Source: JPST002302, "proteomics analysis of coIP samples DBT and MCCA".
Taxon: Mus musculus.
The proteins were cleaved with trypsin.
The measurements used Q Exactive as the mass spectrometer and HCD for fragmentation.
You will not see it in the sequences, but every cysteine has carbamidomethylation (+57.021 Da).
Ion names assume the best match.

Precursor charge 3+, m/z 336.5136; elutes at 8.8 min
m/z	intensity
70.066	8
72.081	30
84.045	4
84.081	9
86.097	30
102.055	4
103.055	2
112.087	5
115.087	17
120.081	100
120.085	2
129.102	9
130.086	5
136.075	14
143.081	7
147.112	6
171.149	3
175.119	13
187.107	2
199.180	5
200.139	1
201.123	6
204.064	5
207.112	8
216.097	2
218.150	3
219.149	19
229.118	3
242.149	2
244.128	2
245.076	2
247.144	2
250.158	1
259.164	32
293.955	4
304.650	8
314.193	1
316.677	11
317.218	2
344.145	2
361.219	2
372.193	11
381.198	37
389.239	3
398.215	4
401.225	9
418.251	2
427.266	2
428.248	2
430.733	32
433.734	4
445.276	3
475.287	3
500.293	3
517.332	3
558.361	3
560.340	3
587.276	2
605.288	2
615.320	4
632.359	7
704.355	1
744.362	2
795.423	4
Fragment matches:
  175.119 y1
  418.251 y3
  259.164 y4++
  316.677 y5++
  381.198 y6++
  430.733 y7++
  247.144 b2
  314.193 y2-NH3
  401.225 y3-NH3
  500.293 y4-NH3
  250.158 y4-H2O++
  615.320 y5-NH3
  744.362 y6-NH3
  372.193 y6-H2O++
  219.149 a2
  187.107 int. VS
  201.123 int. VE-CO
  229.118 int. VE
  245.076 int. ED
  344.145 int. VED
  72.081 imm(V)
  84.045 imm(E-H2O)
  102.055 imm(E)
  112.087 imm(R-NH3)
  120.081 imm(F)
Matches:
  FVEDVSRR | 99%
Chemical formula: C43H70N14O14 | Precursor mass error: -0.6 ppm | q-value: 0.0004 | Protein: Collagen alpha-2(VI) chain (Col6a2, Q02788) | Protein positions: 870-877 | Organism: Mus musculus | Observed mass: 1006.519 Da